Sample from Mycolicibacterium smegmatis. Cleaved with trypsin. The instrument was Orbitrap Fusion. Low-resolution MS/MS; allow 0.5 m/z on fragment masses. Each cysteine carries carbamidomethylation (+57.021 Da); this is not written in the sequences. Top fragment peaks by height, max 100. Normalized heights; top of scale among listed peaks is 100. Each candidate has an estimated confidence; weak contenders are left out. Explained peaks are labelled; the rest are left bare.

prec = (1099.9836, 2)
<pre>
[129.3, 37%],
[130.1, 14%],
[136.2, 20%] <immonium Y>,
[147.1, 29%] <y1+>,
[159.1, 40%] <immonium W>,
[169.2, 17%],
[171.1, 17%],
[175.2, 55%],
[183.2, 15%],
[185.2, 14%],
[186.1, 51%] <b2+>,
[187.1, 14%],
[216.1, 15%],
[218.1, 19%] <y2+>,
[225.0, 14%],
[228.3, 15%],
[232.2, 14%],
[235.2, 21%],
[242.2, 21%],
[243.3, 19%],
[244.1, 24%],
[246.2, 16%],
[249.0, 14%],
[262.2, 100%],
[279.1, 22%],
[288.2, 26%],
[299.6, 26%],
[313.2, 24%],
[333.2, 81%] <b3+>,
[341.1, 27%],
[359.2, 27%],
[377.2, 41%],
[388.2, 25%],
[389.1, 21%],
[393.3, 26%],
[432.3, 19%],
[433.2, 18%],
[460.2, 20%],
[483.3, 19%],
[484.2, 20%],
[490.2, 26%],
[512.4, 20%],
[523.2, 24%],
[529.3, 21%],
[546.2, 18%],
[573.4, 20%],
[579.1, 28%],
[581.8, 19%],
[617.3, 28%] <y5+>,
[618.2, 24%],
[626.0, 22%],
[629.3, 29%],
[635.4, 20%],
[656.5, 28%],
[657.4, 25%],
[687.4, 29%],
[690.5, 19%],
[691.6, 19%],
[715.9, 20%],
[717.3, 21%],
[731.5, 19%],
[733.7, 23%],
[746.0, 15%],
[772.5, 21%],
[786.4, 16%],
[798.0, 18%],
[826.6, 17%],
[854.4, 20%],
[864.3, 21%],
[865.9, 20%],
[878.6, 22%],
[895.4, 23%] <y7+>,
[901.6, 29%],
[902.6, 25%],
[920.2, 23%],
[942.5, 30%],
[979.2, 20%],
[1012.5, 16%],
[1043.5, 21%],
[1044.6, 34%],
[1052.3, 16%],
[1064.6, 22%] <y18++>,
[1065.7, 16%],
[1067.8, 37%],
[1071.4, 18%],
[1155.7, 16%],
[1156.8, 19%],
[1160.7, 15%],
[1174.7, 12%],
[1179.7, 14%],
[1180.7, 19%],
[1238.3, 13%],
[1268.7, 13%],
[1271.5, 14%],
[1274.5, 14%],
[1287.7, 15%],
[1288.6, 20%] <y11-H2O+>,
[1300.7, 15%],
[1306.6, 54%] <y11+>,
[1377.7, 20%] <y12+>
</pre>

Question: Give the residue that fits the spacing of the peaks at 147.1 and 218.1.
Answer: That is a gap of 71.0, so it matches alanine (A) (residue mass 71.0).

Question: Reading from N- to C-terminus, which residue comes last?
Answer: K = lysine.

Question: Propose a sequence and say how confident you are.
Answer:
1. ANFMWTAAPNAEYDHDFAK (99%)

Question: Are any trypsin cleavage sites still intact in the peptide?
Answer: Zero missed sites.

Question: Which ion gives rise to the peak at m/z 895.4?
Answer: The ion observed at m/z 895.4 is y7+. It represents the last 7 residues (YDHDFAK), charge 1+.

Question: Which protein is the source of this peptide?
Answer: Galactofuranosyltransferase GlfT2 (glfT2, A0R628), residues 316 to 334.

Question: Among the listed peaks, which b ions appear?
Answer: b2 and b3.